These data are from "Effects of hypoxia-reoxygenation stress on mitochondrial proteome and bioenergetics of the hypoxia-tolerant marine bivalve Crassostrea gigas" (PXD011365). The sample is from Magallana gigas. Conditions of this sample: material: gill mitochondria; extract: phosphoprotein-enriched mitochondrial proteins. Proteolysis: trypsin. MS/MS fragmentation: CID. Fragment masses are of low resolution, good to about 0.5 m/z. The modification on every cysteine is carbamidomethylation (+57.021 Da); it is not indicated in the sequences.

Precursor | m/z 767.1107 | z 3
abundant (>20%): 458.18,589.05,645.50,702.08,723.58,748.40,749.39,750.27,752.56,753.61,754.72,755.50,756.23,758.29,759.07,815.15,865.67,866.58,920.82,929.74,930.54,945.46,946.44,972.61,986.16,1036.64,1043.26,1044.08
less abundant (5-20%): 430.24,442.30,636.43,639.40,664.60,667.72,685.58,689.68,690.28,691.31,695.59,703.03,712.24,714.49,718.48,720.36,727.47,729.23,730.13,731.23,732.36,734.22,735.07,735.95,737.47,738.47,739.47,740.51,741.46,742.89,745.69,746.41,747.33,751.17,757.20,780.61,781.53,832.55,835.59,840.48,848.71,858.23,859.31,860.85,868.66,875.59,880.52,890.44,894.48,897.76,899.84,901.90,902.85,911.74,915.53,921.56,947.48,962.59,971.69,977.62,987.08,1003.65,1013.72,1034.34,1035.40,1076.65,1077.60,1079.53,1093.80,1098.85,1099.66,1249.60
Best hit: LTNLQTLILNNNPLIHAQLR, probability 99%
PTMs: none
Theoretical neutral mass: 2298.3172 Da
Share of listed intensity explained: 29%
Backbone bonds with an ion: 10 of 19
Measured neutral mass: 2298.310 Da
Residues whose order the peaks leave open: N10-L14, I15-R20
Marked peaks:
y6: 737.47
y11²⁺: 645.50
y12²⁺: 702.08
y13²⁺: 758.29
y14²⁺: 815.15
y15²⁺: 865.67
y16²⁺: 929.74
y17²⁺: 986.16
y18²⁺: 1043.26
y19²⁺: 1093.80
b4: 442.30
y7-H2O: 832.55
b8-NH3: 880.52